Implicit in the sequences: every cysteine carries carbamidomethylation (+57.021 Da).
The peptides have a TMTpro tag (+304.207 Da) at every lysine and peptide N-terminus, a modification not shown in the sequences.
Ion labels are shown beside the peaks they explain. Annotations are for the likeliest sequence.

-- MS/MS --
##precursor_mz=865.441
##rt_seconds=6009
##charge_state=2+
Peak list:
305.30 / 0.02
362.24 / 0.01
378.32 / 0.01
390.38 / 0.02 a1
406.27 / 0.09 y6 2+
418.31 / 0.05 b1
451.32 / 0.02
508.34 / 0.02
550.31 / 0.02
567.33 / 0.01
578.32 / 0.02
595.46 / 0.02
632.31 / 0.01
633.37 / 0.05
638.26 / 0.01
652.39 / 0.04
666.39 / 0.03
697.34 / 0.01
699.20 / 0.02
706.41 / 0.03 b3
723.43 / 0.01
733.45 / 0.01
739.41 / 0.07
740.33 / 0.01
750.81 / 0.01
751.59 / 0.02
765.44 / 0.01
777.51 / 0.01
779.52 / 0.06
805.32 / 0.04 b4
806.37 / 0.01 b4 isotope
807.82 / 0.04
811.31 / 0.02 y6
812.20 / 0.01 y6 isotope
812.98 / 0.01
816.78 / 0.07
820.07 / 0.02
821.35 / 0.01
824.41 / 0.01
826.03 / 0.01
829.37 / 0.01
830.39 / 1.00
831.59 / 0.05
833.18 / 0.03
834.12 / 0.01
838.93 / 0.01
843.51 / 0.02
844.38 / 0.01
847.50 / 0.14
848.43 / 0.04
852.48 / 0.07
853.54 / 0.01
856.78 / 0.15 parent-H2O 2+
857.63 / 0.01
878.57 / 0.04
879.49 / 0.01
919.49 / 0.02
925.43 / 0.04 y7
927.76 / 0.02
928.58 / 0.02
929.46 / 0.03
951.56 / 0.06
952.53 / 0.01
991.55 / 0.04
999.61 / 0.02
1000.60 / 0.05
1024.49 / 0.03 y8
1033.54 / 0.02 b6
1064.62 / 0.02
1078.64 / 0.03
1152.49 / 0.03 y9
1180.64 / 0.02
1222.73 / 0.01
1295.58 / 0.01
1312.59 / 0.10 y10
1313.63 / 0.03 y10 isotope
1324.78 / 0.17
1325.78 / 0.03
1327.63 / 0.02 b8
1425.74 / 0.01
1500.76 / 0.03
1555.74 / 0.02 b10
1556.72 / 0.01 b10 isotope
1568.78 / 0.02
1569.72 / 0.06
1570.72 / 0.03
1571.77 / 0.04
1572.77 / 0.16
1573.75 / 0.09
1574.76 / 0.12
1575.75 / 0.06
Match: ICQVNNFFNNR
P(correct): 90%
Also possible: -
Modifications: only the fixed ones; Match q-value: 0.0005; Protein: Centromere-associated protein E (CENPE, Q02224); Location: 2296-2306; Species: Homo sapiens; Measured neutral mass: 1728.867 Da

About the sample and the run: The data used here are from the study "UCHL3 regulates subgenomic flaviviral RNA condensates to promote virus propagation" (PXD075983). Material from Homo sapiens was analysed. Protein digestion was performed with trypsin. Run on Q Exactive HF, fragmented with CID. Fragment masses are of low resolution, good to about 0.5 m/z.